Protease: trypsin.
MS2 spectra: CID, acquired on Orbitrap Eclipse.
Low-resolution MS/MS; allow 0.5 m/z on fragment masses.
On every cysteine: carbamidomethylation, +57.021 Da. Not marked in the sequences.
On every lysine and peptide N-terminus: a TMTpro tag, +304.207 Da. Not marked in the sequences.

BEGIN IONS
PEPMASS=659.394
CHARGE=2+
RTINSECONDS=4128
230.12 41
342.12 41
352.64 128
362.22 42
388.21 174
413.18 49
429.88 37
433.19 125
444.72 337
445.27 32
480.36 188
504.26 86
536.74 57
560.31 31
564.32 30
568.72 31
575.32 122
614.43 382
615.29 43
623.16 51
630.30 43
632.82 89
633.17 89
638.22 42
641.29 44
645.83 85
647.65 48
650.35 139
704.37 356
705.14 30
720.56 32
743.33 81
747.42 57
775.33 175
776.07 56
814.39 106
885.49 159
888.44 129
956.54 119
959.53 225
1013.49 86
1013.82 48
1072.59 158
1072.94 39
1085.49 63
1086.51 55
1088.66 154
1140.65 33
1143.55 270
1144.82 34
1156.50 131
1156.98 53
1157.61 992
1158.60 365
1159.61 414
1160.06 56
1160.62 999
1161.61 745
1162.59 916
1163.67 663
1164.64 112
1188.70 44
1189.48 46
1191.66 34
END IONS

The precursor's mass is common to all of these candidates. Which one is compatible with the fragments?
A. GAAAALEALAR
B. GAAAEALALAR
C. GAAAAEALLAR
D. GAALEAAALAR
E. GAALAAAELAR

Candidate B. Match counts for b and y ions: 13 for A, 16 for B, 12 for C, 11 for D and 10 for E.

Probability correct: 0.99
Peak identities: 614.43 is y6 | 743.33 is y7 | 814.39 is y8 | 885.49 is y9 | 956.54 is y10 | 362.22 is b1 | 433.19 is b2 | 504.26 is b3 | 575.32 is b4 | 704.37 is b5 | 775.33 is b6 | 888.44 is b7 | 959.53 is b8 | 1072.59 is b9 | 1143.55 is b10 | 342.12 is y3-NH3 | 413.18 is y4-NH3 | 747.42 is a6 | 650.35 is parent-H2O++ | 615.29 is y6 M+1